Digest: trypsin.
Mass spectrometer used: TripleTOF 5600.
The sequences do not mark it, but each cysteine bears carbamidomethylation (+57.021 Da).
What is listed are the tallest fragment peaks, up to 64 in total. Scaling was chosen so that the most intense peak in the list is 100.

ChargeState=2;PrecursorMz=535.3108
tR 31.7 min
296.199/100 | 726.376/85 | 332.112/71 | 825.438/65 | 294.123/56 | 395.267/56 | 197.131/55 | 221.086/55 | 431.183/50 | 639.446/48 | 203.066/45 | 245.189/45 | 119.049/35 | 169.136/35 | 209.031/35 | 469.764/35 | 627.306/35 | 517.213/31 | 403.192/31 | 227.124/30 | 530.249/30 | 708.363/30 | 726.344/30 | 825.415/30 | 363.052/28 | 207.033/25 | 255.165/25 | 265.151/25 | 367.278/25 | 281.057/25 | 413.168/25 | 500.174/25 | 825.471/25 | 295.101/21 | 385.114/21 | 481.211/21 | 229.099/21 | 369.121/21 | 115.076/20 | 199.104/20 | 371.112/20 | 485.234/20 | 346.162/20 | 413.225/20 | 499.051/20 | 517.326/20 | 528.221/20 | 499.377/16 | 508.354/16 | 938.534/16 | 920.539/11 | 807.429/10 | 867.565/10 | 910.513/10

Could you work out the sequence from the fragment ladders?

The precursor ion (m/z 535.3108, charge 2+) has a neutral mass of 1068.607 Da.

Take water plus a proton (19.018) as the start and read the y series from the C-terminus:
y2 245.189: +226.171 = tentatively L/I + L/I
y 639.446: +394.257 = residues not identified by this step
y 867.565: +228.119 = a gap that fits D + L/I, or E + V (order open)
Delta (MH+ - last y): 202.05 = a gap that fits D + S (order open)

Beginning at a proton (1.007), read the b ions from the N-terminus:
b2 203.066: +202.059 = a gap that fits A + M, or D + S (order open)
b3 332.112: +129.046 = E
b4 431.183: +99.071 = V
b6 627.306: +196.123 = a gap that fits P + V (order open)
b7 726.376: +99.070 = V
b8 825.438: +99.062 = V
b9 938.534: +113.096 = L/I
Whole peptide (MH+, less water) minus the last b ion: 113.07 = L/I

What the steps support is <202.059>EV<196.123>VVLL; they leave the rest open. Any L could be I.

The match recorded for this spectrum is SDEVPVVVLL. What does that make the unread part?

Gap 202.059 -> SD (202.059)
Gap 196.123 -> PV (196.121)
The peptide's calculated mass is 1068.607 Da.

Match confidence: 99%
Identified fragments:
int. VPV 296.199
b_7 726.376
b_3 332.112
b_8 825.438
int. VPVV 395.267
b_4 431.183
y_6 639.446
b_2 203.066
y_2 245.189
b_6 627.306
b_7-H2O 708.363
b_4-H2O 413.168
int. PVVVL 508.354
b_9 938.534
b_8-H2O 807.429
y_8 867.565